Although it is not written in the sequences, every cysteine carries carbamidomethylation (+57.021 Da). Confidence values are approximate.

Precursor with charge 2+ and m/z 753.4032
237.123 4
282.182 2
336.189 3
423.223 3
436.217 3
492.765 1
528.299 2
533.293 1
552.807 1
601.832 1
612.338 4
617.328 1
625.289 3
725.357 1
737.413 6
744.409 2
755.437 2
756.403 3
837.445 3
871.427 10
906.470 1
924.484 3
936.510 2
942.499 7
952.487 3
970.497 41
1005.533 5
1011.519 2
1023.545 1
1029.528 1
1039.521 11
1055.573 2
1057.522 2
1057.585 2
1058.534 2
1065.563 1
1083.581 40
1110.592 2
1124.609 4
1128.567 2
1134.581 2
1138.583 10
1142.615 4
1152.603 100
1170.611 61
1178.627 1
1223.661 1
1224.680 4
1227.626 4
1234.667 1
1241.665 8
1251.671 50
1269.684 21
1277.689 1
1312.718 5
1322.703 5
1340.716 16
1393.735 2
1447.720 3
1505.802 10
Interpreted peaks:
237.123  y2
336.189  y3
423.223  y4
533.293  y9^2
756.403  b6
871.427  b7
436.217  b7^2
970.497  b8
1083.581  b9
1170.611  b10
1269.684  b11
1340.716  b12
952.487  b8-H2O
1152.603  b10-H2O
1251.671  b11-H2O
1322.703  b12-H2O
942.499  a8
1142.615  a10
1312.718  a12
1505.802  precursor
Peptide: FVGHTK(hib)DVLSVAF (probable, 90%)
Elemental formula: C71H108N16O20; Theoretical neutral mass: 1504.7926 Da; Mass error: -0.5 ppm; Intensity explained: 78%; Cleavages seen: 8 of 12; Taxon: Mus musculus; Cleavage: one end was not made by the enzyme; Order not shown by the fragments: F1-H4, T5-K6

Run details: The specimen is from Mus musculus. Conditions of this sample: material: kidney. Proteolysis: trypsin. For these measurements the instrument was timsTOF Pro. These are deconvoluted peaks, so an ion of higher charge, the precursor included, can appear at its 1+ m/z.